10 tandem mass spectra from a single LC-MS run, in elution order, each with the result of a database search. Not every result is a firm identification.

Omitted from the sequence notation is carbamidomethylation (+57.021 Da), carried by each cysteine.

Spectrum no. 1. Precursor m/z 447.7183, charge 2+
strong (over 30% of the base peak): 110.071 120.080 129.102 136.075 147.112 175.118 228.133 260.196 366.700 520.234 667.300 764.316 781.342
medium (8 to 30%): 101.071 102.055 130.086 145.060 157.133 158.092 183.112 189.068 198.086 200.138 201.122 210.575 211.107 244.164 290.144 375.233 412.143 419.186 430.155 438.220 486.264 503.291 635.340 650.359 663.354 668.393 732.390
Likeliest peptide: INFTEDR [highly likely]
Modified residues: none | From protein: Glucose-6-phosphate isomerase (LOC116289815, A0A6P8HIW4)
Marked peaks:
175.118	y1
290.144	y2
419.186	y3
520.234	y4
667.300	y5
781.342	y6
228.133	b2
158.092	y1-NH3
764.316	y6-NH3
211.107	b2-NH3
200.138	a2
102.055	immonium E
120.080	immonium F

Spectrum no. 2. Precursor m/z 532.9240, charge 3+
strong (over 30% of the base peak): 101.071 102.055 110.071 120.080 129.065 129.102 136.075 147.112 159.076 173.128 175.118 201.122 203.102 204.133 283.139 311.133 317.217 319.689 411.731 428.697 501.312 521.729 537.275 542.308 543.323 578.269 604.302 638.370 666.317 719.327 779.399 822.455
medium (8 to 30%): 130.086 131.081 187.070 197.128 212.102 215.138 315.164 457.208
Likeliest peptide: unknown

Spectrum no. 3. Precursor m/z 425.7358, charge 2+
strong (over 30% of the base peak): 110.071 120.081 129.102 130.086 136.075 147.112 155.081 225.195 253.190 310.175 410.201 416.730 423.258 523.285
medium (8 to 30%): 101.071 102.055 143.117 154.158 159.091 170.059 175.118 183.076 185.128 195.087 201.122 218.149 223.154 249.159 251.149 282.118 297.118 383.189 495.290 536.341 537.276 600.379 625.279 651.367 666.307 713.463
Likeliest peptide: QADLLYK [highly likely]
Modified residues: none | From protein: Metalloendopeptidase (LOC116293897, A0A6P8HLH9)
Marked peaks:
147.112	y1
310.175	y2
423.258	y3
536.341	y4
651.367	y5
129.102	y1-H2O
130.086	y1-NH3
183.076	b2-NH3
297.118	b3-H2O
410.201	b4-H2O
523.285	b5-H2O
101.071	a1
416.730	p-H2O^2
136.075	immonium Y

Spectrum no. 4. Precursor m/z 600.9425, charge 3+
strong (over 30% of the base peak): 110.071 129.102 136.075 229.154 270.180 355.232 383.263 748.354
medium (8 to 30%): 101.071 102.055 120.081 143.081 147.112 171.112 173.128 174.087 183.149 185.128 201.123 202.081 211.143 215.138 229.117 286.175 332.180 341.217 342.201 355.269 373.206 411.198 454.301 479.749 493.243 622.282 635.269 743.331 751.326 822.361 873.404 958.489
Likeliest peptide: SMKPAYTEAAEEMQSK [highly likely]
Modified residues: none | From protein: Probable protein disulfide-isomerase A4 isoform X1 (LOC116305047, A0A6P8IXX3)
Marked peaks:
147.112	y1
493.243	y4
622.282	y5
751.326	y6
822.361	y7
129.102	y1-H2O
635.269	y11-NH3^2
101.071	immonium Q
102.055	immonium E
136.075	immonium Y

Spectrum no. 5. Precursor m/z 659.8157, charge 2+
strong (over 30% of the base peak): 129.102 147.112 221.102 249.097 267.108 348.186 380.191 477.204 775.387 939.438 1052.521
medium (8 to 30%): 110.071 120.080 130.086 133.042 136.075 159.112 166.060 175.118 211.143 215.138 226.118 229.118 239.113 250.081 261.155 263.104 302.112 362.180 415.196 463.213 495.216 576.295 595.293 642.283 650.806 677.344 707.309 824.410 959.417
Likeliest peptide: no confident match

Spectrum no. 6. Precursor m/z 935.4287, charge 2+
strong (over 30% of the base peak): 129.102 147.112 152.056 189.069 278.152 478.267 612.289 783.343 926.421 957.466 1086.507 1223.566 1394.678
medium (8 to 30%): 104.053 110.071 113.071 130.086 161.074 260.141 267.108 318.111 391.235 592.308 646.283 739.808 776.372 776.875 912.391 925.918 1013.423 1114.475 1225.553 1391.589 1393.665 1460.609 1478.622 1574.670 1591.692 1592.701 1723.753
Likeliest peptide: unassigned

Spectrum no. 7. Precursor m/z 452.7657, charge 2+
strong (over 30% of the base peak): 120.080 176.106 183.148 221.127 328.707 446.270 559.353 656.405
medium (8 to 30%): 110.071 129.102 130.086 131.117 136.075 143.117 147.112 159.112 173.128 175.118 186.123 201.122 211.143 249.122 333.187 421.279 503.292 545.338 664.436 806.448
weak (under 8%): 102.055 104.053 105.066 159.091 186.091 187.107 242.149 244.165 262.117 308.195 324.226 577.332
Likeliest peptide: FTPILSAR [highly likely]
Modified residues: none | From protein: Pyridoxal-dependent decarboxylase domain-containing protein 2 (LOC116302377, A0A6P8ILH5)
Marked peaks:
175.118	y1
333.187	y3
446.270	y4
559.353	y5
656.405	y6
328.707	y6^2
249.122	b2
221.127	a2
173.128	int LS-CO
183.148	int PI-CO
201.122	int LS
211.143	int PI
324.226	int PIL
120.080	immonium F

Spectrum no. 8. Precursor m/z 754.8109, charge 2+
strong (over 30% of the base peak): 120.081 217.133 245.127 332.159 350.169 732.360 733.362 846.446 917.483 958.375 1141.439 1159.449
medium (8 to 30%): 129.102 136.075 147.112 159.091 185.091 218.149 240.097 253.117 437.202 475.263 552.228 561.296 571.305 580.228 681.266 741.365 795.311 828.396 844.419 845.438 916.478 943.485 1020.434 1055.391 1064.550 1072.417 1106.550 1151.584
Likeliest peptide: unknown

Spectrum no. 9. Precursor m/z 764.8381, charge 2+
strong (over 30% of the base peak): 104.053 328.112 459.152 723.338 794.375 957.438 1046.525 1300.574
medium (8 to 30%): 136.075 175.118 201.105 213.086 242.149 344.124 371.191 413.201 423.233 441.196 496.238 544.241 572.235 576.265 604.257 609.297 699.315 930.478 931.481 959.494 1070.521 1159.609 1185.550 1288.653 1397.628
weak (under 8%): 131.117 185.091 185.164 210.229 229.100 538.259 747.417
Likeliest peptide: unidentified

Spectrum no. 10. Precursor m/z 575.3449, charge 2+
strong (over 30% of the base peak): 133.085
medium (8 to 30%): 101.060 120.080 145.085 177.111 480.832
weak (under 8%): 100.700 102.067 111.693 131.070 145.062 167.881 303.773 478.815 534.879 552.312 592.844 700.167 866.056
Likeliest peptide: unassigned

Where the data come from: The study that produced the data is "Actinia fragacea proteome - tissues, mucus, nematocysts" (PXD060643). Species: Actinia fragacea. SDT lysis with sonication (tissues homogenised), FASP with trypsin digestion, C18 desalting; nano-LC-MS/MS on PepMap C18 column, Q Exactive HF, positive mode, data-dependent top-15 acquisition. Sample conditions: extract: SDT buffer protein extract, trypsin digest. The proteins had been digested by trypsin. Instrument: Q Exactive HF; fragmentation: HCD.